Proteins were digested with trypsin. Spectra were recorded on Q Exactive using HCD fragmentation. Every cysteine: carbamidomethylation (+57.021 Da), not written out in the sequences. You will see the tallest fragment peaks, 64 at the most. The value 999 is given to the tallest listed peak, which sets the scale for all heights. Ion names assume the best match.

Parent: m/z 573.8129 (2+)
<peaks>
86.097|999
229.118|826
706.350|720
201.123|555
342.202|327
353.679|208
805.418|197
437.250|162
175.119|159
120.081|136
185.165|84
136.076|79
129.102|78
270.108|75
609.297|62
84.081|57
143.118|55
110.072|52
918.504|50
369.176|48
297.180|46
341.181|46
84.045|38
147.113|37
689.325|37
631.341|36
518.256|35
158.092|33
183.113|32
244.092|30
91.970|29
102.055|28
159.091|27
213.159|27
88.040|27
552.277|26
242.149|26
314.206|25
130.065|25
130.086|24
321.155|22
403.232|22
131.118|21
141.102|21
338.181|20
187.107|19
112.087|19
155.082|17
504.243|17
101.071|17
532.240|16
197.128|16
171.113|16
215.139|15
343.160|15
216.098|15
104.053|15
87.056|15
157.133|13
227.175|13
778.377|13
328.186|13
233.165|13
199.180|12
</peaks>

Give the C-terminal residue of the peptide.
Arginine, R.

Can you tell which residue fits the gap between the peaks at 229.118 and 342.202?
Here the gap is 113.084, a match for leucine or isoleucine (L/I) with its residue mass of 113.084.

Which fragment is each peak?
y1 = 175.119; y2 = 338.181; y3 = 437.250; y4 = 552.277; y5 = 609.297; y6 = 706.350; y6^2 = 353.679; y7 = 805.418; y8 = 918.504; b2 = 229.118; b3 = 342.202; y1-NH3 = 158.092; y2-NH3 = 321.155; y6-NH3 = 689.325; a1 = 88.040; a2 = 201.123; a3 = 314.206; internal-PG = 155.082; internal-IV-CO = 185.165; internal-VP = 197.128; internal-LI-CO = 199.180; internal-IV = 213.159; internal-LI = 227.175; internal-PGD = 270.108; internal-VPGD = 369.176; internal-PGDVY = 532.240; L/I immonium = 86.097; R-NH3 immonium = 112.087; Y immonium = 136.076

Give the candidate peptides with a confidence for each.
DLIVPGDVYR [very high, 99%]

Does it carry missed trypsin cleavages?
No missed sites.

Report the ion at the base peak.
Assignment for m/z 86.097: L/I immonium, i.e. the immonium ion of leucine or isoleucine.

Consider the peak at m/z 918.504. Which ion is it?
The signal at m/z 918.504 corresponds to y8, namely the last 8 residues (IVPGDVYR), charge 1+.

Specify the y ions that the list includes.
y1, y2, y3, y4, y5, y6, y7 and y8.